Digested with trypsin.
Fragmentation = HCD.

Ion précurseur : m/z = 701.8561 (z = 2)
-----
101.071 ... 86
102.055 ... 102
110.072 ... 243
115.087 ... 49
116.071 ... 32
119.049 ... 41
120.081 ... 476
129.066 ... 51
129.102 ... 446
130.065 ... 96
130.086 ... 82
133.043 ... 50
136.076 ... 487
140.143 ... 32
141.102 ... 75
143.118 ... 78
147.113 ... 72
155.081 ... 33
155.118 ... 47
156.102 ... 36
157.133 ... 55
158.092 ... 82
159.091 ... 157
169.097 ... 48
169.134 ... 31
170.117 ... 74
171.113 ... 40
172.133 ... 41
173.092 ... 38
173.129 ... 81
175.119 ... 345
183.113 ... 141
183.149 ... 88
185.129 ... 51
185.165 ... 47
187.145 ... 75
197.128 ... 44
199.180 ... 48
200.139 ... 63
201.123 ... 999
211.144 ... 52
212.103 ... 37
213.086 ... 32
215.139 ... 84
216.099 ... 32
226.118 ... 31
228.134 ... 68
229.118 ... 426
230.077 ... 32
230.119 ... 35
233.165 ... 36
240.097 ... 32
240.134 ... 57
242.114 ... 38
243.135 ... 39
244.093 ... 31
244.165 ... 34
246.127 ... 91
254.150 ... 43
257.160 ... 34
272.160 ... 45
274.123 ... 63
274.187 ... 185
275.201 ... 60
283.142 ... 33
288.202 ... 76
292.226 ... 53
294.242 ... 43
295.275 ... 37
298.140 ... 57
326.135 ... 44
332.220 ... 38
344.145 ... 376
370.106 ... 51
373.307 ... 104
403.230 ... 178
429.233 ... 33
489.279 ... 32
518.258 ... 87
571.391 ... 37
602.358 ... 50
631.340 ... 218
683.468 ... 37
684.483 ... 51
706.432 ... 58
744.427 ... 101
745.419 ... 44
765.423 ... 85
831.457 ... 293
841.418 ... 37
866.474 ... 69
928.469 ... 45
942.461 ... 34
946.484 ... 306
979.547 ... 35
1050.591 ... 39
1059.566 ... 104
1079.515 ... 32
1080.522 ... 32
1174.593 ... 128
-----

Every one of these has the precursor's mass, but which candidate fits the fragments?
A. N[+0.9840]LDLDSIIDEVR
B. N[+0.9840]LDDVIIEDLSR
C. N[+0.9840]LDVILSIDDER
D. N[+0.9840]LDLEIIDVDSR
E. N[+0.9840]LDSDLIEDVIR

Answer: A

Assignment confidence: 0.99
Marked peaks: 175.119 -> y1, 274.187 -> y2, 403.230 -> y3, 518.258 -> y4, 631.340 -> y5, 744.427 -> y6, 831.457 -> y7, 946.484 -> y8, 1059.566 -> y9, 1174.593 -> y10, 229.118 -> b2, 344.145 -> b3, 158.092 -> y1-17, 257.160 -> y2-17, 928.469 -> y8-18, 326.135 -> b3-18, 201.123 -> a2, 429.233 -> int(LDSI), 102.055 -> immonium E